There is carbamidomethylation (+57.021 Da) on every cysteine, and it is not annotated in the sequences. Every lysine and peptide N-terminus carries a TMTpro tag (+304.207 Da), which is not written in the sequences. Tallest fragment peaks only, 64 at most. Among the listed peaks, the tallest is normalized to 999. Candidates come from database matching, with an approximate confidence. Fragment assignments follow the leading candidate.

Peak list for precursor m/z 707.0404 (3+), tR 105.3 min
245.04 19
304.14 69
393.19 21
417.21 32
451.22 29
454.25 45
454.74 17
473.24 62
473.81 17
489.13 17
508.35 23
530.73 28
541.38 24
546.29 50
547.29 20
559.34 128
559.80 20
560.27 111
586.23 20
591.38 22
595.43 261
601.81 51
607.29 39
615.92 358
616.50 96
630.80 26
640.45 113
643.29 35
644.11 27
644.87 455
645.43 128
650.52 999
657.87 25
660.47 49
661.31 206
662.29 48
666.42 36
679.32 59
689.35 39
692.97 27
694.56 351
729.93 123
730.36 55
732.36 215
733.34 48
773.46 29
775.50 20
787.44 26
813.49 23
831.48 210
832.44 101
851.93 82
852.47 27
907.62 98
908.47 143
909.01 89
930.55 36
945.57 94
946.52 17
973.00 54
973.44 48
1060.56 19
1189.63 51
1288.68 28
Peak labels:
b10++ 694.56
b8++ 595.43
y6 732.36
y7 831.48
y5 661.31
b14++ 908.47
b11++ 729.93
b6 945.57
b13++ 851.93
y2 304.14
b15++ 973.00
b8 1189.63
y4 546.29
b3 660.47
y5 13C 662.29
y6 13C 733.34
y8 930.55
y5-H2O 643.29
y3 417.21
b9 1288.68
y7-H2O 813.49
b4 775.50
b7 1060.56
b6 13C 946.52
Rank 1: ELLDGIDEVVADELER
Assignment confidence: secure
Theoretical neutral mass: 2118.1017 Da
Precursor mass error: -1.1 ppm
Intensity explained: 39%
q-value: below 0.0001
Observed mass: 2118.099 Da

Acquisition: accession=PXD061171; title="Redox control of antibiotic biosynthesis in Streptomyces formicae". Sample from Streptomyces formicae. The sample: material: whole-cell biomass; medium: SFM agar; time: 5 days growth. Proteins were cut into peptides with trypsin. The instrument in this experiment was Orbitrap Eclipse; ions were fragmented by CID. The fragment scans are low resolution (about ±0.5 m/z).